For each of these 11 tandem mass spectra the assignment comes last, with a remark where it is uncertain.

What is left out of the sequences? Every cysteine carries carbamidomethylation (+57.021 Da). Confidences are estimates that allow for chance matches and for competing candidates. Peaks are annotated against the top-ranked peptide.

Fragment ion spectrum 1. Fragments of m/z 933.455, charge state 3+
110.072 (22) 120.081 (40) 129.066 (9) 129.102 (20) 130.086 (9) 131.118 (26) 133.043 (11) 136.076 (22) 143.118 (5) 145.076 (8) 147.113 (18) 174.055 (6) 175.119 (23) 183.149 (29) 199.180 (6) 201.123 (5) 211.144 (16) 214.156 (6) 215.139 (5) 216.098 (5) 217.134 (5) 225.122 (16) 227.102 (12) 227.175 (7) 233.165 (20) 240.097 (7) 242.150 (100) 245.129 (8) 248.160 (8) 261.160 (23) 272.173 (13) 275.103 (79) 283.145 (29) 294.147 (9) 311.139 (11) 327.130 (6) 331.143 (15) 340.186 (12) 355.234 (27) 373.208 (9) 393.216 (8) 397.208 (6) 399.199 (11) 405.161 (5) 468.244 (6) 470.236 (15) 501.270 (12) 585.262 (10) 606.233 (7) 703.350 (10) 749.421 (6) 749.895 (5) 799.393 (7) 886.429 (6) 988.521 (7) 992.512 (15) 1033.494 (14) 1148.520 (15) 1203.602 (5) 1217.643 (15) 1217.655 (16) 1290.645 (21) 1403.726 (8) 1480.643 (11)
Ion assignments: imm(H) at 110.072, imm(F) at 120.081, y1-H2O at 129.102, y1-NH3 at 130.086, y1 at 147.113, a2 at 214.156, internal GAS at 216.098, b2-NH3 at 225.122, b2 at 242.150, internal PIE at 340.186, b3 at 355.234, internal PIEG at 397.208, y3 at 399.199, internal PIEGA at 468.244, y4 at 470.236, y5 at 585.262, y7 at 799.393, y8 at 886.429, y9 at 1033.494, y10 at 1148.520, b13 at 1403.726, y13 at 1480.643
Putative peptide: LQIFPIEGASIM[+15.9949]SNMDFSTIDAHDK with an M+2 precursor (confidence 0.85)
Explained intensity: 40%
Bond coverage: 12 of 24

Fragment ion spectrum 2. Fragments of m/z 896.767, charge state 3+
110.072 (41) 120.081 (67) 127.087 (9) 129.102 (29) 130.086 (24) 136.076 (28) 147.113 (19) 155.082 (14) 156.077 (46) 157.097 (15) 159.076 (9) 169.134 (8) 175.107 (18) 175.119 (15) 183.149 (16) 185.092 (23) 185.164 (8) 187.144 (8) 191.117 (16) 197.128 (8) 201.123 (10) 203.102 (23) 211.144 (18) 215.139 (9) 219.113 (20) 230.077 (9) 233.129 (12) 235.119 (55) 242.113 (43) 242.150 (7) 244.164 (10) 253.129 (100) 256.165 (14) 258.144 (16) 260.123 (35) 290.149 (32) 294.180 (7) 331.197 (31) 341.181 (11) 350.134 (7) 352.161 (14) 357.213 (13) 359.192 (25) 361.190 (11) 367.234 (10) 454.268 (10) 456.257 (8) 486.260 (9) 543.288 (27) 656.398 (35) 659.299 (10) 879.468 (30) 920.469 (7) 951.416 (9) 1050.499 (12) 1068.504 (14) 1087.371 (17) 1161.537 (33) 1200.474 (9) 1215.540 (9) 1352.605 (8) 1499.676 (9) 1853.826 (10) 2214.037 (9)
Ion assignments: imm(H) at 110.072, imm(F) at 120.081, y1 at 175.119, a2 at 191.117, b2 at 219.113, internal AAL at 256.165, b3 at 290.149, internal GSVL at 357.213, b4 at 361.190, y4 at 456.257, y5 at 543.288, y11 at 1215.540, y12 at 1352.605, y13 at 1499.676, y21 at 2214.037
Putative peptide: AFAALEGTGSVLAFHAELEDDSPPSR with an M+1 precursor (confidence 0.90)
Explained intensity: 24%
Bond coverage: 10 of 25

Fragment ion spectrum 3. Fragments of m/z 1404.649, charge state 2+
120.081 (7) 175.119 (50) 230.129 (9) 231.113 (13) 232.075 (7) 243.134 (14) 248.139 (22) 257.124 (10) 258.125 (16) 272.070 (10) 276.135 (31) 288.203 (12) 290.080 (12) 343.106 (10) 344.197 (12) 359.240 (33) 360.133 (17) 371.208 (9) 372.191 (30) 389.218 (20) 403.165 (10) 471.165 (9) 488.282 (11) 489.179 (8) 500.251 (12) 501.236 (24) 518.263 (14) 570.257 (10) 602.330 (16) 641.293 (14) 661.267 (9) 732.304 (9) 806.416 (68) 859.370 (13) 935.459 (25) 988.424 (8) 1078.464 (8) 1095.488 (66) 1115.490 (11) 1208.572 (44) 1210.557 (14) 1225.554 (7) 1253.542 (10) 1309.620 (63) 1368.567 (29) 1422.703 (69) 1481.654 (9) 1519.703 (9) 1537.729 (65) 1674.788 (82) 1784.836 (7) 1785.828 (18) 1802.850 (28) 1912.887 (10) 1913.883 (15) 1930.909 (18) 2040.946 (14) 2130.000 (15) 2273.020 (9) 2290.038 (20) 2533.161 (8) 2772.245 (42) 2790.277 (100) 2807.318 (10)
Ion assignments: imm(F) at 120.081, y1 at 175.119, internal CA at 232.075, internal IE at 243.134, a2 at 248.139, internal QQ at 257.124, b2-H2O at 258.125, internal EC-H2O at 272.070, b2 at 276.135, y2 at 288.203, internal EC at 290.080, y3 at 359.240, internal CAQ at 360.133, b3-H2O at 371.208, b3-NH3 at 372.191, b3 at 389.218, internal IEC at 403.165, y4 at 488.282, internal ECAQ at 489.179, b4-H2O at 500.251, b4-NH3 at 501.236, b4 at 518.263, y5 at 602.330, b5-NH3 at 661.267, b6-NH3 at 732.304, y7 at 806.416, b7-H2O at 859.370, y8 at 935.459, b8-NH3 at 988.424, y9-NH3 at 1078.464, y9 at 1095.488, b9-H2O at 1115.490, y10 at 1208.572, b10-NH3 at 1253.542, y11 at 1309.620, b11-NH3 at 1368.567, y12 at 1422.703, b12-NH3 at 1481.654, y13 at 1537.729, y14 at 1674.788, y15-H2O at 1784.836, y15-NH3 at 1785.828, y15 at 1802.850, y16-H2O at 1912.887, y16-NH3 at 1913.883, y16 at 1930.909, y17-H2O at 2040.946, y18 at 2130.000, y19-NH3 at 2273.020, y19 at 2290.038
Putative peptide: QFIECAQQQHDLTLCEGFNEALR with an M+1 precursor (confidence 0.99)
Explained intensity: 81%
Bond coverage: 19 of 22

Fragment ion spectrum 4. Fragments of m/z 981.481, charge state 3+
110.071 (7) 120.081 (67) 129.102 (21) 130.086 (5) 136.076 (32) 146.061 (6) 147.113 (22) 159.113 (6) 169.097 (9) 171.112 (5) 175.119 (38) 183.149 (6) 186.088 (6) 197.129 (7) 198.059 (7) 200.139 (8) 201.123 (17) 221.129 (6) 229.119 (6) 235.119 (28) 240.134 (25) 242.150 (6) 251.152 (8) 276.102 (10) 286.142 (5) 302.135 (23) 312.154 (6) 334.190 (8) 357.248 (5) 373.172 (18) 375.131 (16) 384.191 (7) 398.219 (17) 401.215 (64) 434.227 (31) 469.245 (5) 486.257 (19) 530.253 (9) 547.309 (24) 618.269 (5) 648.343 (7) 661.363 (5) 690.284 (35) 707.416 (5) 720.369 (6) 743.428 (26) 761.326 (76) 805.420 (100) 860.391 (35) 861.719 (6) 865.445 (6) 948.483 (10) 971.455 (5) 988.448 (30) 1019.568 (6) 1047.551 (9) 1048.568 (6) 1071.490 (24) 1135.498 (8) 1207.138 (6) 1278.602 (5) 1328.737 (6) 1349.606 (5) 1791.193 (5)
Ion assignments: imm(H) at 110.071, imm(F) at 120.081, internal PA at 169.097, internal VA at 171.112, y1 at 175.119, internal VP at 197.129, internal VT at 201.123, internal VE at 229.119, internal PH at 235.119, internal M[+15.9949]Q at 276.102, internal DVA at 286.142, b3 at 302.135, internal PHV at 334.190, b4 at 373.172, y3-NH3 at 384.191, y3 at 401.215, b5 at 486.257, y4 at 530.253, y5 at 690.284, y6 at 761.326, y7 at 860.391, b9 at 948.483, y8 at 988.448, b10 at 1047.551, y9-CH4SO at 1071.490, y9 at 1135.498, b13 at 1328.737, y11-CH4SO at 1349.606
Putative peptide: SDVALVEPHVPAIVTFMM[+15.9949]QVACEPER with an M+1 precursor (confidence 0.85) / SDVALVEPHVPAIVTFM[+15.9949]MQVACEPER with an M+1 precursor (confidence 0.10)
Too few site-determining ions to place the modification firmly.
Explained intensity: 55%
Bond coverage: 14 of 25

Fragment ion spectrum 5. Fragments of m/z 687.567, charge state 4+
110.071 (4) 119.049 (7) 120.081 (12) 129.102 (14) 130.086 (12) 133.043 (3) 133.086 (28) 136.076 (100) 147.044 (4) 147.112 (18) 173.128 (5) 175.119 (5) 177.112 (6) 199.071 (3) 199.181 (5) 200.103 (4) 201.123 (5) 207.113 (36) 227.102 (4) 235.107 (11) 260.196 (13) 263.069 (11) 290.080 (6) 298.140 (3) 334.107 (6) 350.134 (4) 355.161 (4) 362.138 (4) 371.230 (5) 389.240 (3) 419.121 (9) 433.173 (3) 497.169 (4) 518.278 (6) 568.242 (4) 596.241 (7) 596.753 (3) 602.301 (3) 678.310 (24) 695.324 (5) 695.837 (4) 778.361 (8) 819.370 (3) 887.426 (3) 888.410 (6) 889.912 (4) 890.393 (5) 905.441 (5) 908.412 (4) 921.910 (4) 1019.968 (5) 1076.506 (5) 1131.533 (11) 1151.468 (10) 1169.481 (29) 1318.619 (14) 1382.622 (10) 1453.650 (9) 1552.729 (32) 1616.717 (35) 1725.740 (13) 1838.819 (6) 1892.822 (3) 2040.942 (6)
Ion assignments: y1-H2O at 129.102, y1-NH3 at 130.086, imm(C(cam)) at 133.043, imm(Y) at 136.076, y1 at 147.112, internal IS-CO at 173.128, internal AQ at 200.103, internal IS at 201.123, a2 at 207.113, internal PE at 227.102, b2 at 235.107, y2 at 260.196, internal DM[+15.9949] at 263.069, internal CE at 290.080, internal ADM[+15.9949] at 334.107, b3 at 350.134, internal PEQ at 355.161, internal DM[+15.9949]V at 362.138, y3-H2O at 371.230, y3 at 389.240, internal CEE at 419.121, b4-CH4SO at 433.173, b4 at 497.169, y4 at 518.278, a5 at 568.242, b5 at 596.241, y5 at 678.310, y7-H2O at 887.426, y7-NH3 at 888.410, y7 at 905.441, y17++ at 1019.968, y18++ at 1076.506, y9 at 1131.533, b14-CH4SO at 1552.729, b14 at 1616.717, y14 at 1725.740, y15 at 1838.819
Putative peptide: YADM[+15.9949]VISLLAQELDPEQVCEELK, carrying a calcium ion in place of two protons (+37.947 Da) at an undetermined site (confidence 0.90)

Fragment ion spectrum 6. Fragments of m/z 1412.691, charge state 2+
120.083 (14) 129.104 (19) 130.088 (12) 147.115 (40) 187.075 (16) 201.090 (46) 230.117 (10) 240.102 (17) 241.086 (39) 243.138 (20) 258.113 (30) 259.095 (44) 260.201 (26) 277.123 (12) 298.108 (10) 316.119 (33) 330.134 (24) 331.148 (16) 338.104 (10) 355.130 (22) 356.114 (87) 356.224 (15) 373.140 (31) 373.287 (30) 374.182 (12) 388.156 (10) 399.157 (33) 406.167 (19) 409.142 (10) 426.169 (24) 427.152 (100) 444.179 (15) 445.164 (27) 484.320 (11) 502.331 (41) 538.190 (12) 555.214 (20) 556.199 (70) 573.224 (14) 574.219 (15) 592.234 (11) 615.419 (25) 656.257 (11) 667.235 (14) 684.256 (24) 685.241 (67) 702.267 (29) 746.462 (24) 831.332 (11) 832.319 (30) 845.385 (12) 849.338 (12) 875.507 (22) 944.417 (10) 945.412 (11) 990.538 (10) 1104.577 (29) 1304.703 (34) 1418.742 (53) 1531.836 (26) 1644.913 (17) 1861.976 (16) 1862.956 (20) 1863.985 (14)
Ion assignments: imm(F) at 120.083, y1-H2O at 129.104, y1-NH3 at 130.088, y1 at 147.115, internal DA at 187.075, internal AE at 201.090, a2 at 230.117, b2-H2O at 240.102, b2-NH3 at 241.086, internal LE at 243.138, b2 at 258.113, internal EE at 259.095, y2 at 260.201, internal EF at 277.123, internal EDA-H2O at 298.108, internal EDA at 316.119, internal AEE at 330.134, internal LGC at 331.148, b3-H2O at 355.130, b3-NH3 at 356.114, internal LEL at 356.224, b3 at 373.140, y3 at 373.287, internal EML at 374.182, internal EEF-H2O at 388.156, internal EEF at 406.167, b4-H2O at 426.169, b4-NH3 at 427.152, b4 at 444.179, internal EDAE at 445.164, y4-H2O at 484.320, y4 at 502.331, b5-H2O at 555.214, b5-NH3 at 556.199, b5 at 573.224, y5 at 615.419, b6-H2O at 684.256, b6-NH3 at 685.241, b6 at 702.267, y6 at 746.462, b7-H2O at 831.332, b7-NH3 at 832.319, b7 at 849.338, y7 at 875.507, b8-H2O at 944.417, b8-H2O iso1 at 945.412, y8 at 990.538, y9 at 1104.577, y11 at 1304.703, y12 at 1418.742, y13 at 1531.836, y14 at 1644.913, y16 at 1861.976
Putative peptide: QEDAEEFLGCLLNSLNDEMLELIK with an M+1 precursor (confidence 0.90)
Explained intensity: 90%
Bond coverage: 20 of 23

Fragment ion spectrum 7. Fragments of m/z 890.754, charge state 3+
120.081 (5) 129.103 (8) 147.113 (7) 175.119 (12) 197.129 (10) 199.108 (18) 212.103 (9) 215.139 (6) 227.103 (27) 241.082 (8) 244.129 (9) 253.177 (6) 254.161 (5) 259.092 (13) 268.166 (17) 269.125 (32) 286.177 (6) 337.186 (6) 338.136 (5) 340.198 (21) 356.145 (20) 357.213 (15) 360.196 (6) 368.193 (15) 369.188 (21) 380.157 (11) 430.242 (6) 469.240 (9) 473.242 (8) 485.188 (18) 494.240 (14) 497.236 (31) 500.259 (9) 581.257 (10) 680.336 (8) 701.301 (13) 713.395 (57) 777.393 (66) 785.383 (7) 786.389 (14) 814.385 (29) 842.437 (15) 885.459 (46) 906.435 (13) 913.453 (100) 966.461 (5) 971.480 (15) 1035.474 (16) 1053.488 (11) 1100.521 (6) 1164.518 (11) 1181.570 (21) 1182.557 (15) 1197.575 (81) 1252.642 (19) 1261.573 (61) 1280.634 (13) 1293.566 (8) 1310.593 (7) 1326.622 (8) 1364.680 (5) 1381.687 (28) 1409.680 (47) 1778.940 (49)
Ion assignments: y1 at 175.119, internal PGG at 212.103, b2 at 254.161, internal PGGG at 269.125, internal EPE-H2O at 338.136, internal EPE at 356.145, internal PGGGV at 368.193, b3 at 369.188, y4-CH4SO at 430.242, internal EPEE at 485.188, y4 at 494.240, internal PGGGVE at 497.236, y6 at 680.336, b5 at 701.301, y7-CH4SO at 713.395, y7 at 777.393, a6 at 786.389, b6 at 814.385, y8-CH4SO at 842.437, a7 at 885.459, y8 at 906.435, b7 at 913.453, y9-CH4SO at 971.480, y9 at 1035.474, y10-CH4SO at 1100.521, y10 at 1164.518, b11 at 1181.570, y11-CH4SO at 1197.575, a12 at 1252.642, y11 at 1261.573, b12 at 1280.634, y12-CH4SO at 1326.622, a13 at 1381.687, b13 at 1409.680
Putative peptide: RPDNW[+31.9898]IVPGGGVEPEEEPSVTAM[+15.9949]R (confidence 0.85)
Explained intensity: 72%
Bond coverage: 15 of 23

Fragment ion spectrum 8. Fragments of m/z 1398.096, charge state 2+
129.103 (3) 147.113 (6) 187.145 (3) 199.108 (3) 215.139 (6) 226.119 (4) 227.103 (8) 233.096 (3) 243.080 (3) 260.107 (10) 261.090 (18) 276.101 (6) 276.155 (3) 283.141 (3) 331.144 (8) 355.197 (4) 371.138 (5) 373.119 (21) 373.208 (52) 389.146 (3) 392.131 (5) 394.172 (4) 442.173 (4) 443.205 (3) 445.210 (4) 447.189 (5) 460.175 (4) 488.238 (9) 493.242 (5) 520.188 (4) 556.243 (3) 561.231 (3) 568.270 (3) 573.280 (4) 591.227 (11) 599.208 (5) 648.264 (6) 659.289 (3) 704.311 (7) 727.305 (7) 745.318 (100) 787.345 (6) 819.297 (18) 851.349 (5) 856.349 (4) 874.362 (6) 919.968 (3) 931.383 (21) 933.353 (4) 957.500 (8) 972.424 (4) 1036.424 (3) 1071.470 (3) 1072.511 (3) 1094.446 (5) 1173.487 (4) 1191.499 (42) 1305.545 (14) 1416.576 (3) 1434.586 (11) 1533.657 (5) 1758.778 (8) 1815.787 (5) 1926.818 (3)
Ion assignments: y1-H2O at 129.103, y1 at 147.113, internal EP-CO at 199.108, internal PQ at 226.119, internal EP at 227.103, a2 at 233.096, b2-H2O at 243.080, internal MQ at 260.107, b2 at 261.090, internal M[+15.9949]Q at 276.101, y2 at 276.155, internal QGP at 283.141, internal MQA at 331.144, y3-H2O at 355.197, internal EMQ-H2O at 371.138, internal PCD at 373.119, y3 at 373.208, internal EMQ at 389.146, b3 at 392.131, internal PYGE at 447.189, y4 at 488.238, b4 at 520.188, internal PQVEN at 568.270, b5 at 591.227, y5 at 648.264, b6 at 704.311, y6-H2O at 727.305, y6 at 745.318, b7-CH4SO at 787.345, b7 at 851.349, y7-H2O at 856.349, y7 at 874.362, y8 at 931.383, y17++ at 972.424, b9 at 1036.424, y9 at 1094.446, y10-H2O at 1173.487, y10 at 1191.499, y11 at 1305.545, y12-H2O at 1416.576, y12 at 1434.586, y13 at 1533.657, y15 at 1758.778, y16 at 1815.787, y17-NH3 at 1926.818
Putative peptide: MEMQALM[+15.9949]QGPQVENPYGEPCDPEK with an M+1 precursor (confidence 0.99)
Explained intensity: 84%
Bond coverage: 21 of 23

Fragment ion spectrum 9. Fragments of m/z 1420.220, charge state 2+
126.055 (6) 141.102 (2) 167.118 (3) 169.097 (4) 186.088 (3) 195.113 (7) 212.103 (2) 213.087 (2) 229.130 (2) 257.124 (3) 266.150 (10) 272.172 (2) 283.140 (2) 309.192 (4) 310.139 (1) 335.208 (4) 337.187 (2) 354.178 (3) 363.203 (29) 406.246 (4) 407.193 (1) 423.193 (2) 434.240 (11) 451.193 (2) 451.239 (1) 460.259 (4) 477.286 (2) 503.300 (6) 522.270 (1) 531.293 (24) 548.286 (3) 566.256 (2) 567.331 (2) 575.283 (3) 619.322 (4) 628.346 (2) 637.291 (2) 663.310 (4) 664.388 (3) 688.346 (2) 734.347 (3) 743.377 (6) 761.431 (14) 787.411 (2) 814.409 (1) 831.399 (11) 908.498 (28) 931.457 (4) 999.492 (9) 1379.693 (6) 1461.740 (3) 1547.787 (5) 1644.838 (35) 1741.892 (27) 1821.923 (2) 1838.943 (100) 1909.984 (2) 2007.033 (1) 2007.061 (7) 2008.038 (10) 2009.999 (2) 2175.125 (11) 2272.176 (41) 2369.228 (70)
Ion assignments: internal AP-CO at 141.102, internal PP-CO at 167.118, internal AP at 169.097, b3 at 186.088, internal PP at 195.113, internal PD at 213.087, a4 at 229.130, b4 at 257.124, internal PPA at 266.150, y2 at 272.172, internal PDP at 310.139, internal PAPA at 337.187, b5 at 354.178, internal PPPA at 363.203, internal PDPP at 407.193, internal PPAPA at 434.240, b6-H2O at 451.193, internal PPPAP at 460.259, internal PPPAPA at 531.293, b7 at 566.256, internal PDPPPA at 575.283, b8 at 663.310, y7 at 761.431, y16-NH3++ at 814.409, b10 at 831.399, y8 at 908.498, b12 at 999.492, y13 at 1379.693, y15 at 1547.787, y16 at 1644.838, y17 at 1741.892, y18-NH3 at 1821.923, y18 at 1838.943, y19 at 1909.984, y20 at 2007.033, y20 iso1 at 2008.038, y22 at 2175.125, y23 at 2272.176, y24 at 2369.228
Putative peptide: GGAAPDPPPAPAPPPPAPTASDFPPPPTPR with an M+2 precursor (confidence 0.99)
Explained intensity: 86%
Bond coverage: 16 of 29

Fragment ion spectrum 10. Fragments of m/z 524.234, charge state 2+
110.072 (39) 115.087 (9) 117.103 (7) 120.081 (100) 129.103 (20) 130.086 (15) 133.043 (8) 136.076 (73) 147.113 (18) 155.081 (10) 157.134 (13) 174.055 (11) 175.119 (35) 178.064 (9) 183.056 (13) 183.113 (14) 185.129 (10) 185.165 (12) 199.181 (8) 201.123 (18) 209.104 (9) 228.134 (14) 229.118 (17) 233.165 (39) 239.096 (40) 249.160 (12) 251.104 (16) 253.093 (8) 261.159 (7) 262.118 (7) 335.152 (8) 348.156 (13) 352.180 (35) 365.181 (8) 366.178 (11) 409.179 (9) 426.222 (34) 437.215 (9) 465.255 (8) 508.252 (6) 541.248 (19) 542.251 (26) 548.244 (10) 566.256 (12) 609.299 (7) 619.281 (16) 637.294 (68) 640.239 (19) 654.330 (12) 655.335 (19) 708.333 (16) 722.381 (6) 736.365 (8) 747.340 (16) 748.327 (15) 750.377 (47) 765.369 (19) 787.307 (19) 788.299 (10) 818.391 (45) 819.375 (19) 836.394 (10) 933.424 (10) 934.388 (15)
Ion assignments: imm(F) at 120.081, y1-H2O at 129.103, y1-NH3 at 130.086, imm(C(cam)) at 133.043, y1 at 147.113, a2 at 233.165, b2 at 261.159, y2-NH3 at 348.156, y2 at 365.181, y4 at 640.239, y5 at 787.307
Putative peptide: IFFDCW[+31.9898]K (confidence 0.75)

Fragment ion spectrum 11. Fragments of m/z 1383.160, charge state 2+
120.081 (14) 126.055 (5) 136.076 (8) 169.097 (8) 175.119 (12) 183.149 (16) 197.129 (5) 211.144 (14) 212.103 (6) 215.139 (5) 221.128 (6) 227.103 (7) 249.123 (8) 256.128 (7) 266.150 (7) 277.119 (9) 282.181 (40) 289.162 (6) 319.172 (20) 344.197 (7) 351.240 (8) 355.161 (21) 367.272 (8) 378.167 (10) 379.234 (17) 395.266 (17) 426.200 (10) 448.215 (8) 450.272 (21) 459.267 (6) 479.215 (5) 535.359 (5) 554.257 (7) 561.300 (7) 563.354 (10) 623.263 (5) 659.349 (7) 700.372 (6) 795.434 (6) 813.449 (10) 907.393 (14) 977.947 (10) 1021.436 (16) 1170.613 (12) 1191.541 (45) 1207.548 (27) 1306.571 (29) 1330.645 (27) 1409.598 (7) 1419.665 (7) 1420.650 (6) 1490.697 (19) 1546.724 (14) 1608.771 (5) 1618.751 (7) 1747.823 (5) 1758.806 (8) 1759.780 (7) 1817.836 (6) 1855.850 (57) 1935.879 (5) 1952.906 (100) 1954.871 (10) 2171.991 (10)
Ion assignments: imm(Y) at 136.076, y1 at 175.119, internal SPA at 256.128, internal PAP at 266.150, internal API at 282.181, y3 at 289.162, internal PAPI at 379.234, internal PIAL at 395.266, internal PAPIA at 450.272, y5 at 459.267, internal PAPIAL at 563.354, y7 at 659.349, b7 at 700.372, b8-H2O at 795.434, b8 at 813.449, y12 at 1170.613, y13 at 1330.645, y15 at 1546.724, y17 at 1758.806, y18 at 1855.850, y19-NH3 at 1935.879, y19 at 1952.906
Putative peptide: YSPAPIALPPPDTDCPITAEAEAVGGR (confidence 0.90)
Explained intensity: 47%
Bond coverage: 11 of 26

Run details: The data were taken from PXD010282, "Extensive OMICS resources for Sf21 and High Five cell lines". Organisms in this study: Spodoptera frugiperda and Trichoplusia ni. Protease: trypsin. Where isotope peaks gave a fragment's charge, it was converted to its singly charged m/z.